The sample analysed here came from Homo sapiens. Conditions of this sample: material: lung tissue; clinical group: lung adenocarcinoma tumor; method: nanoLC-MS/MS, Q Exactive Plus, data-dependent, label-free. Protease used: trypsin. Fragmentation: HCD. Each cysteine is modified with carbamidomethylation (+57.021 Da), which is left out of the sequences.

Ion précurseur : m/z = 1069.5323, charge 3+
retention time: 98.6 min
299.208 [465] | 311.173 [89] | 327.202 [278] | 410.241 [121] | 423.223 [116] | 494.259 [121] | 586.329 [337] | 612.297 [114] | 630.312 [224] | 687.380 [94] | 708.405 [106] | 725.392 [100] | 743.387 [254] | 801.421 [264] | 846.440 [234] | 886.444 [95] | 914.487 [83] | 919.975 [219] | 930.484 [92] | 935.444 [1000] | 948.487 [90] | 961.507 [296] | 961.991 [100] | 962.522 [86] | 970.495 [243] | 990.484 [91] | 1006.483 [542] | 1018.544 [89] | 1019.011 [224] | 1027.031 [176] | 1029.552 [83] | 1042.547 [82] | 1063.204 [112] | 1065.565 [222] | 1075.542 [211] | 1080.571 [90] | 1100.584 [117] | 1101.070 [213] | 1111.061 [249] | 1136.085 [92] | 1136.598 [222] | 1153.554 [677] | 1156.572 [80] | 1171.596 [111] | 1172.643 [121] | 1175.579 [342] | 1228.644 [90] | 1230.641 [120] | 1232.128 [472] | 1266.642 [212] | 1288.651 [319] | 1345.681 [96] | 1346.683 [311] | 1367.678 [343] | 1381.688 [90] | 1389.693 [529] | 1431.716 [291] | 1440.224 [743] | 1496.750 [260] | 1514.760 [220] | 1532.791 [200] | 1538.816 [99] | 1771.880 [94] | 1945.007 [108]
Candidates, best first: {"AAAITSDILEALGRDGHFTLFAPTNEAFEK selected as M+1": "90%"}
Molecular formula: C144H221N37O46
Matched intensity: 73%
Backbone bonds with an ion: 18 of 29
Source protein: Periostin (POSTN, Q15063)
Protein positions: 252-281
Annotation:
299.208 a4
327.202 b4
410.241 b5-H2O
423.223 y3
494.259 y4
612.297 b7-H2O
630.312 b7
725.392 b8-H2O
743.387 b8
846.440 b17(2+)
919.975 b18(2+)
935.444 y8
961.507 b19-H2O(2+)
961.991 b19-NH3(2+)
970.495 b19(2+)
990.484 y17(2+)
1006.483 y9
1018.544 b20-NH3(2+)
1019.011 y18(2+)
1027.031 b20(2+)
1063.204 precursor-H2O(3+)
1075.542 y19(2+)
1100.584 b21(2+)
1111.061 y20(2+)
1136.085 b22(2+)
1153.554 y10
1175.579 y21(2+)
1232.128 y22(2+)
1266.642 y11
1288.651 y23(2+)
1367.678 y12
1389.693 y25(2+)
1431.716 y26-NH3(2+)
1440.224 y26(2+)
1496.750 y27(2+)
1514.760 y13